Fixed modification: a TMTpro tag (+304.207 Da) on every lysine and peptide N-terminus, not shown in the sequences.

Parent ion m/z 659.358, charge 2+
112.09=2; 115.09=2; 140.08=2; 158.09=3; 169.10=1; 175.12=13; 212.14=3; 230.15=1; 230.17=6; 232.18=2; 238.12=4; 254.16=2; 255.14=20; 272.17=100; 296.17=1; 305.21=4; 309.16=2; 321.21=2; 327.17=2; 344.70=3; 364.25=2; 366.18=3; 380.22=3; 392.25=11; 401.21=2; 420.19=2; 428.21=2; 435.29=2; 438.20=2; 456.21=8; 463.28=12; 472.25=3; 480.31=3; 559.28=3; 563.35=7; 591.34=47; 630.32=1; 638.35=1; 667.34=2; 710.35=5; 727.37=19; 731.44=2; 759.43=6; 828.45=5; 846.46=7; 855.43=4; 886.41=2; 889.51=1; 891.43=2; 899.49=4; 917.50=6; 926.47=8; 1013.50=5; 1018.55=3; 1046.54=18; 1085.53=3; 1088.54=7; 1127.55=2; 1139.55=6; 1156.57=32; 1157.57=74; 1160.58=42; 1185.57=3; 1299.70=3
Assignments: 175.12 is y1 +R, 272.17 is y2 +P, 401.21 is y3 +E, 472.25 is y4 +A, 559.28 is y5 +S, 630.32 is y6 +A, 727.37 is y7 +P, 855.43 is y8 +Q, 926.47 is y9 +A, 392.25 is b1 +S, 463.28 is b2 +A, 591.34 is b3 +Q, 759.43 is b5 +PA, 846.46 is b6 +S, 917.50 is b7 +A, 1046.54 is b8 +E, 158.09 is y1-NH3, 254.16 is y2-H2O, 255.14 is y2-NH3, 710.35 is y7-NH3, 828.45 is b6-H2O, 899.49 is b7-H2O, 364.25 is a1, 435.29 is a2, 563.35 is a3, 731.44 is a5, 889.51 is a7, 1018.55 is a8, 169.10 is internal PA, 327.17 is internal PASA, 456.21 is internal PASAE, 112.09 is immonium R-NH3, 305.21 is intact tag
First choice: SAQPASAEPR (confident, 99%)
Chemical formula: C49[13C]7H93N15[15N]2O19; Calculated monoisotopic mass: 1316.7009 Da; Bond coverage: 9 of 9; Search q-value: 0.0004; Protein: Talin-1 (Tln1, P26039); Organism: Mus musculus; Order taken from the database: none

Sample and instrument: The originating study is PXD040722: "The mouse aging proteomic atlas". Organism: Mus musculus. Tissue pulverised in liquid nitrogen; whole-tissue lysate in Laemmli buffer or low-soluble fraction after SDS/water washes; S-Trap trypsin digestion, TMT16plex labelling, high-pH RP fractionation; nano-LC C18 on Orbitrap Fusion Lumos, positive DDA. Conditions of this sample: strain: C57BL/6J; genotype: wild type; mixed in run: ages 6, 15, 24 and 30 months. Cleaved with trypsin. Spectrometer: Orbitrap Fusion Lumos.